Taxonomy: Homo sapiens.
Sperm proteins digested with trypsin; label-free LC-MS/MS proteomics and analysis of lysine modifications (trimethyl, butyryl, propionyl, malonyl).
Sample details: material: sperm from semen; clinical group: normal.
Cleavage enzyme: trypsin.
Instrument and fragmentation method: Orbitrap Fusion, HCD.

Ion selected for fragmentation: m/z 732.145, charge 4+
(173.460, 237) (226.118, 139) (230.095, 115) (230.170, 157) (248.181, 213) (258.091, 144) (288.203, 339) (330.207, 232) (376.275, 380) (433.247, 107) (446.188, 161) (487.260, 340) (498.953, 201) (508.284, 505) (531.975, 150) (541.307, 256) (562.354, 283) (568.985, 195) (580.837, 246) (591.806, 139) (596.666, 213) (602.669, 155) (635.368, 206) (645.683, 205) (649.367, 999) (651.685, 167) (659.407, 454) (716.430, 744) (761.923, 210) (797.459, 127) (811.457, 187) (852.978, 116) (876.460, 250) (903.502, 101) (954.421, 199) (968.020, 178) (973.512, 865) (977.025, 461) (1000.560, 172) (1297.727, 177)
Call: (tmt)-SQATK(tmt)GEHPQVTTEPC(cam)GPWK(tmt)
Conf.: 99%
Calculated mass: 2924.5423 Da
Intensity explained: 73%
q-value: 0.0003
Protein match: Transmembrane protein 89 (TMEM89, A2RUT3)
Protein positions: 92-111
Neutral mass: 2924.551 Da
Labelled peaks:
649.367: b8++
973.512: y6+
716.430: y4+
508.284: b10+++
977.025: b14++
659.407: y3+
376.275: y1+
487.260: y6++
562.354: y2+
541.307: b11+++
876.460: y5+
580.837: b7++
330.207: y3++
761.923: b10++
811.457: b11++
968.020: b14-H2O++
1297.727: b8+
651.685: b14+++
230.170: whole tag
258.091: internal-PC(cam)
226.118: internal-PQ
852.978: b12-H2O++
230.095: internal-PC(cam)-CO
433.247: b8+++
903.502: b13-H2O++